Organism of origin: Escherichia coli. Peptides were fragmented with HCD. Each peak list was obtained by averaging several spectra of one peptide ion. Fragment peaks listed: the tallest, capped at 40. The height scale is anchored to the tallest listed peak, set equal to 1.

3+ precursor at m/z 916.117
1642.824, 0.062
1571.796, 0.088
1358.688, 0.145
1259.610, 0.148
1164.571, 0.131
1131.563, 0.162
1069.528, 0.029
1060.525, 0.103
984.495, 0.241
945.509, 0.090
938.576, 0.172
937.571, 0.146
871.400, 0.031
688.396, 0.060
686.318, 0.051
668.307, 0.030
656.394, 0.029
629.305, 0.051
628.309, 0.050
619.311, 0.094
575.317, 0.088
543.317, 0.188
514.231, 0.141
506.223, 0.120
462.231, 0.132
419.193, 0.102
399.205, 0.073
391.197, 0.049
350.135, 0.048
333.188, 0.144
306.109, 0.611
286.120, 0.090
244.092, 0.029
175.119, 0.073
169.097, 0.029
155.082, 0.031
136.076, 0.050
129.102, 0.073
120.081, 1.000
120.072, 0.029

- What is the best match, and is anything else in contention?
  1. (+43.01)-DFLPGMLDATAGGVVQADEQLLESAR - 0.99

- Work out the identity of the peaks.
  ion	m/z
y1	175.119
y3	333.188
y4	462.231
y5	575.317
y6	688.396
y8	945.509
y9	1060.525
y10	1131.563
y11	1259.610
y12	1358.688
y15	1571.796
y16	1642.824
y23++	1164.571
b2	306.109
b3	419.193
a3	391.197
PG internal	155.082
PGM internal	286.120
LPGM internal	399.205
PGMLD internal	514.231
imm. F	120.081

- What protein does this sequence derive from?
  Uncharacterized Nudix hydrolase YfcD (yfcD, P65556), residues 61 to 86.

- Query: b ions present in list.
  b2 and b3.

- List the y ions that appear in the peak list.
  y1, y3, y4, y5, y6, y8, y9, y10, y11, y12, y15, y16 and y23.